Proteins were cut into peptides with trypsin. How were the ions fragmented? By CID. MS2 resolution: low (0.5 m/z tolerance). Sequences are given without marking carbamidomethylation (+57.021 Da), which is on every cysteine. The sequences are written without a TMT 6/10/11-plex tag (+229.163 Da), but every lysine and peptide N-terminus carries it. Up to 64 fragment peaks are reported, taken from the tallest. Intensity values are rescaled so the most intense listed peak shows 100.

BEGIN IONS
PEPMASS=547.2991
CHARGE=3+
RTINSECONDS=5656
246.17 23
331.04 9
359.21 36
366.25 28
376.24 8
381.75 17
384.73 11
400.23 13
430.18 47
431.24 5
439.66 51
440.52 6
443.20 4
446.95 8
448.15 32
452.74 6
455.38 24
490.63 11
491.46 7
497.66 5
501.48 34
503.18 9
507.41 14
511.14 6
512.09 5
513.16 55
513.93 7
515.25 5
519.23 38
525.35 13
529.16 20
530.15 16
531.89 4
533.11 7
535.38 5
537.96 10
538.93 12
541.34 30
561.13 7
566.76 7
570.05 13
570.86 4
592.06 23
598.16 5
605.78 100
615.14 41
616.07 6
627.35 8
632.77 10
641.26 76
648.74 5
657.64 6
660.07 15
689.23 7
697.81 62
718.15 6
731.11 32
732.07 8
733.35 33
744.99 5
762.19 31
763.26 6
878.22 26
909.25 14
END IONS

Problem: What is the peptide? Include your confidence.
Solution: EAMVAFFNAAIAR, probability 0.99

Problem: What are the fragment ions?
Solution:
246.17 y2
331.04 a1
359.21 y3 or b1
366.25 b5++
381.75 y7++
430.18 y4 or b2
439.66 b6++
455.38 y8++
490.63 y9++
513.16 b7++
533.11 a3
541.34 precursor-H2O+++
561.13 b3
570.05 b8++
605.78 y11++ or b9++
615.14 y6
616.07 y6 13C
641.26 y12++ or b10++
660.07 b4
697.81 b11++
731.11 b5
732.07 b5 13C
733.35 b12++
762.19 y7
763.26 y7 13C
878.22 b6
909.25 y8